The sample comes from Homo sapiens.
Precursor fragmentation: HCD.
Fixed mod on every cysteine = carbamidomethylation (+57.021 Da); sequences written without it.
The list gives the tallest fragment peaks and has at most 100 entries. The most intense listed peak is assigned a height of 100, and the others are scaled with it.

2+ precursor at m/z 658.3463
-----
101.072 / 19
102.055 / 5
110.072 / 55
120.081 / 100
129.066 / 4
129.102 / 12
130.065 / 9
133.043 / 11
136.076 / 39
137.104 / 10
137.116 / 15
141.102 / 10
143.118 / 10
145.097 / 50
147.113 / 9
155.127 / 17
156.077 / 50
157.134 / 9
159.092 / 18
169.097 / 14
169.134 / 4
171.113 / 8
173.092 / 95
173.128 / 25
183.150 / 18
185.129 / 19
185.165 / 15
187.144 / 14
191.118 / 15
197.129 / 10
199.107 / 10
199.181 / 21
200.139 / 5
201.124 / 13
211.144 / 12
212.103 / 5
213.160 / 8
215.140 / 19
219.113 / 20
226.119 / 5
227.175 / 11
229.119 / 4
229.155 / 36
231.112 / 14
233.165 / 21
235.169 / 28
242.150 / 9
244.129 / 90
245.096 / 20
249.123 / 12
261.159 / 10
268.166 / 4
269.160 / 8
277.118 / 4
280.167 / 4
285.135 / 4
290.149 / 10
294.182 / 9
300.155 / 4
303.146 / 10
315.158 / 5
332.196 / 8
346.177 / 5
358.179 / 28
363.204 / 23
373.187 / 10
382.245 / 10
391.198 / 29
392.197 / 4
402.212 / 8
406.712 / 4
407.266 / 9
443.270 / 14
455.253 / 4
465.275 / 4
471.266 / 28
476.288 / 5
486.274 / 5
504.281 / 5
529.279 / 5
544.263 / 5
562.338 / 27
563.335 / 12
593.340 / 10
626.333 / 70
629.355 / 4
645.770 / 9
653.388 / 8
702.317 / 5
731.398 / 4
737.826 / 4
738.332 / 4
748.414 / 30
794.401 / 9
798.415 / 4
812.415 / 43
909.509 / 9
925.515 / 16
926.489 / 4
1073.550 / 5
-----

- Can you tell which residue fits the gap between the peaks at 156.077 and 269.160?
  The two peaks differ by 113.083; this matches leucine or isoleucine (L/I), residue mass 113.084.

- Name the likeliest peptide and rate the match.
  {"TAAFIWPM(ox)LIH": "secure"}

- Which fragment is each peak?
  [(110.072, "immonium H"), (120.081, "immonium F"), (145.097, "a(2)"), (156.077, "y(1)"), (159.092, "immonium W"), (173.092, "b(2)"), (191.118, "AF-CO internal"), (199.181, "LI-CO internal"), (219.113, "AF internal"), (226.119, "b(3)-H2O"), (227.175, "LI internal"), (233.165, "FI-CO internal"), (244.129, "b(3)"), (245.096, "PM(ox) internal"), (261.159, "FI internal"), (269.160, "y(2)"), (290.149, "AAF internal"), (332.196, "AFI internal"), (358.179, "PM(ox)L internal"), (363.204, "a(4)"), (373.187, "b(4)-H2O"), (382.245, "y(3)"), (391.198, "b(4)"), (406.712, "y(6)(2+)"), (471.266, "PM(ox)LI internal"), (476.288, "a(5)"), (486.274, "b(5)-H2O"), (504.281, "b(5)"), (529.279, "y(4)"), (562.338, "y(5)-CH4SO"), (626.333, "y(5)"), (748.414, "y(6)-CH4SO"), (812.415, "y(6)")]

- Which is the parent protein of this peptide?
  ATP-dependent RNA helicase DDX42 (DDX42, Q86XP3), residues 304 to 314.

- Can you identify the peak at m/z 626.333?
  The peak at m/z 626.333 comes from y(5), that is, the last 5 residues (PMLIH), charge 1+.

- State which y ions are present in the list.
  y1, y2, y3, y4, y5 and y6.